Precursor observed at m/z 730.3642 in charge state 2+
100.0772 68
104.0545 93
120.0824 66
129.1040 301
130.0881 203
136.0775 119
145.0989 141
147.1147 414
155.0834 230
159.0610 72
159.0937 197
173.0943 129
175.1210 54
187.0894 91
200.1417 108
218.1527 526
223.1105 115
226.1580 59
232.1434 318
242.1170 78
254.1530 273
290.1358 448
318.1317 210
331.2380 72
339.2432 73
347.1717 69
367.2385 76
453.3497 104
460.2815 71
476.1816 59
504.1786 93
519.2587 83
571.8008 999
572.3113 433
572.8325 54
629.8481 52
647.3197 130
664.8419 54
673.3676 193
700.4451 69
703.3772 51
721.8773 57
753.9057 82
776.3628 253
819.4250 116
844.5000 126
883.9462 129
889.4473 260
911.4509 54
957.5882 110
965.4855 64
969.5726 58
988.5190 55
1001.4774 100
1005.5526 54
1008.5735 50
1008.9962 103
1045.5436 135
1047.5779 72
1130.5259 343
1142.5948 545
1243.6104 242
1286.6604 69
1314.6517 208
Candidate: MWPGVIEQTAN(+0.98)GR (99%)
PTMs: deamidation on N11
Chemical formula: C63H98N18O20S
Calculated mass: 1458.6925 Da
Bond coverage: 11 of 12
Measured neutral mass: 1458.714 Da
Fragment matches:
104.0545,imm M
159.0937,imm W
175.1210,y1
232.1434,y2
254.1530,int(PGV)
290.1358,a2
318.1317,b2
347.1717,y3
367.2385,int(PGVI)
519.2587,y5
571.8008,y11(2+)
647.3197,y6
664.8419,y12(2+)
776.3628,y7
889.4473,y8
988.5190,y9
1045.5436,y10
1142.5948,y11

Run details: Sample conditions: material: bacterial cells; medium: meat simulation medium; time: exponential growth phase. Cleavage enzyme: trypsin. Acquired on Q Exactive HF-X with HCD.